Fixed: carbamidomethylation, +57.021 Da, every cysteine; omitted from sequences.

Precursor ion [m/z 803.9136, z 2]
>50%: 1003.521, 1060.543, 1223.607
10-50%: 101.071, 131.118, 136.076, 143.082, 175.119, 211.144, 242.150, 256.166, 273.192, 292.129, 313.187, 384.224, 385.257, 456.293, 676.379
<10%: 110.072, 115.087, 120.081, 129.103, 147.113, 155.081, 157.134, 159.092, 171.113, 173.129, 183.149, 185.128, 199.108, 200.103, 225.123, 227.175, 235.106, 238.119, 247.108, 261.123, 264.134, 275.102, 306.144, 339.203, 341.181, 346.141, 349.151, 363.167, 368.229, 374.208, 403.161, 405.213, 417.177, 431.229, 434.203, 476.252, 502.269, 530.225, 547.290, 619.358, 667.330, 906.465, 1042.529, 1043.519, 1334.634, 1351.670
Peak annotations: 175.119 is y1 | 385.257 is y3 | 456.293 is y4 | 619.358 is y5 | 676.379 is y6 | 906.465 is y8 | 1003.521 is y9 | 502.269 is y9 2+ | 1060.543 is y10 | 1223.607 is y11 | 1351.670 is y12 | 143.082 is b2 | 256.166 is b3 | 384.224 is b4 | 547.290 is b5 | 368.229 is y3-NH3 | 1042.529 is y10-H2O | 1043.519 is y10-NH3 | 1334.634 is y12-NH3 | 667.330 is y12-H2O 2+ | 115.087 is a2 | 155.081 is internal-GP | 157.134 is internal-AL-CO | 171.113 is internal-PT-CO | 183.149 is internal-PL-CO | 185.128 is internal-AL | 199.108 is internal-PT | 211.144 is internal-PL | 235.106 is internal-YA | 242.150 is internal-LQ | 264.134 is internal-QY-CO | 292.129 is internal-QY | 313.187 is internal-ALQ | 349.151 is internal-QYG | 405.213 is internal-LQY | 476.252 is internal-ALQY | 101.071 is imm(Q) | 136.076 is imm(Y)
ID: AALQYGPTEGYAPLR (0.99)
PTMs: none
Elemental formula: C73H111N19O22
Monoisotopic mass: 1605.8151 Da
Share of listed intensity explained: 82%
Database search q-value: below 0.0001
Order not shown by the fragments: T8-E9, P13-L14

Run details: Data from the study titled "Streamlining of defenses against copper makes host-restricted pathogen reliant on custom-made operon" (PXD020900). The sample comes from Bordetella bronchiseptica. The sample: material: cells; medium: Stainer-Scholte medium. The digestion used trypsin. Tandem mass spectra were obtained on Q Exactive.